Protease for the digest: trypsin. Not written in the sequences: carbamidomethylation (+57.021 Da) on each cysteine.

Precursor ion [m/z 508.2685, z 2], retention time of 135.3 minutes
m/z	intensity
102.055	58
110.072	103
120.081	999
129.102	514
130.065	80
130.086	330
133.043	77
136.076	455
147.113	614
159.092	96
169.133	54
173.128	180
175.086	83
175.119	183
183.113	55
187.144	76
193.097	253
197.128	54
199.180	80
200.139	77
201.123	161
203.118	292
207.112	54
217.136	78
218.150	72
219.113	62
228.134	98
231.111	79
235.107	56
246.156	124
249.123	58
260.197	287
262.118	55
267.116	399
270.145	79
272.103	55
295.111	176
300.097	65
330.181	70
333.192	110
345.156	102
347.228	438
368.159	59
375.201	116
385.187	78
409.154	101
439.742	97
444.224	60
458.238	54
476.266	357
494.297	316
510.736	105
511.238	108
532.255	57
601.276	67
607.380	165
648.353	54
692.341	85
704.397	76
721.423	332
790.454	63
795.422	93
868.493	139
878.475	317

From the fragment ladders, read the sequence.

Precursor: m/z 508.2685; charge: 2+; neutral mass: 1014.522 Da.

y series, read from the C-terminus, starting from water plus a proton (19.018):
y1 147.113: +128.095 = K
y2 260.197: +113.084 = L/I
y3 347.228: +87.031 = S
y4 494.297: +147.069 = F
y5 607.380: +113.083 = L/I
y6 721.423: +114.043 = N
y7 868.493: +147.070 = F
Going from the last y ion to the whole peptide (MH+): 147.04 = M(+15.99)

b series | from N-terminus | start H+ (1.007):
b2 295.111: +294.104 = tentatively F + M(+15.99), or M + Y, order unknown
b3 409.154: +114.043 = N

Calculated mass 1014.521 Da; matched peptide M[Oxidation]FNLFSLK. These steps cannot tell L from I.

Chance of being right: 0.99
Peaks accounted for:
immonium F 120.08
y1-H2O 129.10
y1-NH3 130.09
y1 147.11
SL-CO internal 173.13
SL-H2O internal 183.11
NL-CO internal 200.14
SL internal 201.12
FS-CO internal 207.11
NL internal 228.13
b2-CH4SO 231.11
FS internal 235.11
y2 260.20
FN internal 262.12
a2 267.12
b2 295.11
b3-CH4SO 345.16
y3 347.23
FNL internal 375.20
b3 409.15
b4-CH4SO 458.24
precursor-CH4SO 2+ 476.27
y4 494.30
y5 607.38
b6-CH4SO 692.34
y6-NH3 704.40
y6 721.42
y7 868.49